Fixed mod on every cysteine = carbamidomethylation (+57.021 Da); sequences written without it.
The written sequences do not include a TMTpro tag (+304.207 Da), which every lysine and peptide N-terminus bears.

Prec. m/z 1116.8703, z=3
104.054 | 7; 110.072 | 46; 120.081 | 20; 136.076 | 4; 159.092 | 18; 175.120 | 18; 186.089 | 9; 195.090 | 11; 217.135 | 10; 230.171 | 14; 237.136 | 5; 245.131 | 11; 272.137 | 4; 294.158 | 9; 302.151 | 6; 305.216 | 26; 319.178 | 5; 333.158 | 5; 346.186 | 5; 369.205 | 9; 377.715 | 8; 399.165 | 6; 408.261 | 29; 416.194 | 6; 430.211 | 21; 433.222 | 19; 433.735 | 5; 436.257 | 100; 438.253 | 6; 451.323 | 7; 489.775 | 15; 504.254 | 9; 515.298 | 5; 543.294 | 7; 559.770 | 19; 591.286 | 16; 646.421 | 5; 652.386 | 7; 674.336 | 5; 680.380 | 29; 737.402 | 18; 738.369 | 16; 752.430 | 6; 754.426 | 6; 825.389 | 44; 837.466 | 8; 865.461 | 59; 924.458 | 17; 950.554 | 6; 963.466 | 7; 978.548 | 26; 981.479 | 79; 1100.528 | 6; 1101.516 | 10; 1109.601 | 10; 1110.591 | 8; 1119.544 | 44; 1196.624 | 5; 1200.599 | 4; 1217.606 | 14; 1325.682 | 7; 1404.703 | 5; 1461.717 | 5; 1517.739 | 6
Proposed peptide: MPFGQLMSEFGGSGTGGWVHGVSFSASGNR
How sure: 0.99
Modifications: only the fixed ones
Formula: C141[13C]7H219N39[15N]2O44S2
Error: +3.4 ppm
Share of listed intensity explained: 80%
Bonds covered: 17 of 29
From protein: Actin-related protein 2/3 complex subunit 1A (Arpc1a, Q9R0Q6)
Protein positions: 189-218
Protein's organism: Mus musculus
Neutral mass: 3347.589 Da
Order not shown by the fragments: P2-F3, M7-S8, E9-T15, G16-W18, S23-F24, G28-N29
Ions assigned:
* 175.120 = y1
* 346.186 = y3
* 433.222 = y4
* 504.254 = y5
* 591.286 = y6
* 825.389 = y8
* 924.458 = y9
* 981.479 = y10
* 559.770 = y11^2
* 1217.606 = y12
* 1517.739 = y15
* 436.257 = b1
* 680.380 = b3
* 737.402 = b4
* 865.461 = b5
* 978.548 = b6
* 1196.624 = b8
* 272.137 = y2-17
* 416.194 = y4-17
* 963.466 = y10-18
* 1100.528 = y11-18
* 1101.516 = y11-17
* 515.298 = b2-18
* 408.261 = a1
* 652.386 = a3
* 837.466 = a5
* 950.554 = a6
* 186.089 = int. GQ
* 195.090 = int. HG
* 217.135 = int. PF-28
* 237.136 = int. VH
* 245.131 = int. PF
* 294.158 = int. VHG
* 302.151 = int. PFG
* 333.158 = int. FGQ
* 430.211 = int. PFGQ
* 543.294 = int. PFGQL
* 674.336 = int. PFGQLM
* 104.054 = immonium M
* 110.072 = immonium H
* 120.081 = immonium F
* 159.092 = immonium W
* 305.216 = intact tag

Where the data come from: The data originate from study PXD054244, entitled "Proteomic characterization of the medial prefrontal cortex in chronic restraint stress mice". Species sampled: Mus musculus. Medial prefrontal cortex lysed in SDS buffer with protease inhibitors, reduced with DTT, alkylated with iodoacetamide, acetone precipitated, digested, TMT labelled; LC-MS/MS on Orbitrap Fusion Lumos. Sample details: material: medial prefrontal cortex. Protein cleavage by trypsin. Note that the instrument was Orbitrap Fusion Lumos.